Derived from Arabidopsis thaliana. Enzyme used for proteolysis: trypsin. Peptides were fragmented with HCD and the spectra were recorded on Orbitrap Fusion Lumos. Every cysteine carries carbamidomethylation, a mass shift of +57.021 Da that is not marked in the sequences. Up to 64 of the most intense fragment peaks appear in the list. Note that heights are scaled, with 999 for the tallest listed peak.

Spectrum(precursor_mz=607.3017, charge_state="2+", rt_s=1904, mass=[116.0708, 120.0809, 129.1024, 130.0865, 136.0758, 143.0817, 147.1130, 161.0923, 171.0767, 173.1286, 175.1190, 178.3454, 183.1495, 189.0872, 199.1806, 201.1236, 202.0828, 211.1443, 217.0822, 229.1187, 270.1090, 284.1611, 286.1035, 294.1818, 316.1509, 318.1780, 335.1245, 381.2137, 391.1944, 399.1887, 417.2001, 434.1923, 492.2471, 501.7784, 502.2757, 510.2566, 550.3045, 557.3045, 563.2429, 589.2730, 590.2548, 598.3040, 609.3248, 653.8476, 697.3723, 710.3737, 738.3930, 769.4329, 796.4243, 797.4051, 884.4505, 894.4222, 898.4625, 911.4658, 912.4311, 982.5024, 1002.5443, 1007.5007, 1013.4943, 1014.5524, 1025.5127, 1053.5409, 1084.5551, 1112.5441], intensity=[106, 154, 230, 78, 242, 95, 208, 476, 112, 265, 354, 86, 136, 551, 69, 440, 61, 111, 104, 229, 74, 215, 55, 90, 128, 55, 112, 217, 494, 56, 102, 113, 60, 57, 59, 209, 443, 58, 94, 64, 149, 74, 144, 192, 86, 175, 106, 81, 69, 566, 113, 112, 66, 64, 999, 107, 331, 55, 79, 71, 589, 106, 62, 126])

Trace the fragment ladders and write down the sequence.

Precursor m/z = 607.3017, charge = 2+, neutral mass = 1212.589 Da.

From the C-terminus, the y series, with water plus one proton (19.018) as its origin:
y1 147.1130: +128.0952 = K
y2 294.1818: +147.0688 = F
y3 381.2137: +87.0319 = S
y4 510.2566: +129.0429 = E
y5 609.3248: +99.0682 = V
y6 710.3737: +101.0489 = T
y7 797.4051: +87.0314 = S
y8 912.4311: +115.0260 = D
y9 1025.5127: +113.0816 = L/I
y10 1112.5441: +87.0314 = S
Remainder from the last y ion to MH+: 101.05 = T

Here is the b series, read from the N-terminus and starting from a proton (1.007):
b2 189.0872: +188.0799 = a gap, perhaps G + M, or S + T
b4 417.2001: +228.1129 = a gap, perhaps D + L/I, or E + V, or M + P

Assigned peptide TSLDSTVESFK, theoretical mass 1212.587 Da. The ladders do not distinguish L from I.

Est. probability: 0.99
Annotation: 120.08 = immonium F; 129.10 = y1-H2O; 130.09 = y1-NH3; 147.11 = y1; 161.09 = a2; 171.08 = b2-H2O; 173.13 = internal-SL-CO; 189.09 = b2; 201.12 = internal-SL; 217.08 = internal-ES; 229.12 = internal-LD; 284.16 = b3-H2O; 294.18 = y2; 316.15 = internal-SLD; 381.21 = y3; 399.19 = b4-H2O; 417.20 = b4; 492.25 = y4-H2O; 510.26 = y4; 609.32 = y5; 710.37 = y6; 797.41 = y7; 894.42 = y8-H2O; 912.43 = y8; 1007.50 = y9-H2O; 1025.51 = y9; 1112.54 = y10